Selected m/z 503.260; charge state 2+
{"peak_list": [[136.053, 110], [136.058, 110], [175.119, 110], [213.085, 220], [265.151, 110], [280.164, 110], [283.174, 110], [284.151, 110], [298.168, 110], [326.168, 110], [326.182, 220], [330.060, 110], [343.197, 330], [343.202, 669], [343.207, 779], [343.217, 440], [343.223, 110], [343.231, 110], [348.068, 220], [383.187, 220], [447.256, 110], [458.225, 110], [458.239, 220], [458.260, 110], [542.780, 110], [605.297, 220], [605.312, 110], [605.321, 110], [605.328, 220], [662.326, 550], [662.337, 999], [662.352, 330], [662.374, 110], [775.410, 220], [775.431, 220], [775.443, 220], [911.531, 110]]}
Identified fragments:
y3 343.21
y6 662.33
b2-H2O 213.09
y3-NH3 326.18
b4-H2O 383.19
y4 458.24
y5 605.30
y7 775.41
y1 175.12
b3-H2O 326.17
Best hit: ETLGFDPAR, very high
Modified residues: none; Molecular formula: C44H68N12O15; Explained intensity: 34%; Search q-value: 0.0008; From protein: EF-hand domain-containing protein (CHLRE_01g016300v5, A0A2K3E5V6); Residues: 239-247; Protein's organism: Chlamydomonas reinhardtii

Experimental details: The sample was prepared from Chlamydomonas reinhardtii. The protease here was trypsin. Measured on TripleTOF 5600.